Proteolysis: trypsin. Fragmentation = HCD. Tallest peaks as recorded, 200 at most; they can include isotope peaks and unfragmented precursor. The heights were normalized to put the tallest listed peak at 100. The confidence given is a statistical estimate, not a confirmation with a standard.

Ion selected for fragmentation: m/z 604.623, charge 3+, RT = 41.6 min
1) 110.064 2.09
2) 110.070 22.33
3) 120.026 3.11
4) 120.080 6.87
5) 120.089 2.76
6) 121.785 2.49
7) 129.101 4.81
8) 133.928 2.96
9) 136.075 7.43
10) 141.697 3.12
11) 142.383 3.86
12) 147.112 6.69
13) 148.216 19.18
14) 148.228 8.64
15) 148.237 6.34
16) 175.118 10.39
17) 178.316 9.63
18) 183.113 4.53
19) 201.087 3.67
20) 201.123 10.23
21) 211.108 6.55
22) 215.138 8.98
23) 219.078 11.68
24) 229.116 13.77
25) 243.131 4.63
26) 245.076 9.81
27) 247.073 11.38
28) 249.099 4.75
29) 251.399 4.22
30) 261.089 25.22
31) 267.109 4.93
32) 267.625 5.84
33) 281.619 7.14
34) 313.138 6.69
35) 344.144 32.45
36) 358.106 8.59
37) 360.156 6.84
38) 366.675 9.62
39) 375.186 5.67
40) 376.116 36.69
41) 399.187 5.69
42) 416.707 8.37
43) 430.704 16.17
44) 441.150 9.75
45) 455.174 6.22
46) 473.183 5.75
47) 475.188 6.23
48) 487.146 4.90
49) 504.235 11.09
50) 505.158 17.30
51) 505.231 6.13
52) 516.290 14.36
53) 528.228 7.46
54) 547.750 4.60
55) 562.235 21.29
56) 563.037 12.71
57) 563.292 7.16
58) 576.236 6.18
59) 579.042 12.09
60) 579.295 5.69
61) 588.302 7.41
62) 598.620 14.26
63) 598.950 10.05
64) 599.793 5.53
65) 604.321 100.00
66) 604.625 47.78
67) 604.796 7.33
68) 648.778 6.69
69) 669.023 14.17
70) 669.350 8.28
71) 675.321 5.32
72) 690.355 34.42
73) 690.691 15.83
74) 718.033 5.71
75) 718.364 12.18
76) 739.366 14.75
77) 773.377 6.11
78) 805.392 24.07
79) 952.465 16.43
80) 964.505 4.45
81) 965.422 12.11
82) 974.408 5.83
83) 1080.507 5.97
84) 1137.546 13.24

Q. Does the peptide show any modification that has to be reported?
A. Yes, it bears oxidation on W11.

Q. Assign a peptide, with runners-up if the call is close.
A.
  HETGHIGQFSW[+15.9949]GVANR	0.90

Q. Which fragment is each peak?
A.
y1 175.118
y5 516.290
y6 718.364
y7 805.392
y8 952.465
y9 1080.507
y10 1137.546
y14++ 773.377
b2 267.109
b5 562.235
b5++ 281.619
b6 675.321
b7++ 366.675
b8++ 430.704
b9++ 504.235
b10++ 547.750
b11++ 648.778
b2-H2O 249.099
parent-H2O+++ 598.620
parent+++ 604.625
H immonium 110.070
F immonium 120.080
parent-H2O+++ isotope 598.950

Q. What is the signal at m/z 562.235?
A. It is b5 at m/z 562.235: the first 5 residues (HETGH), charge 1+.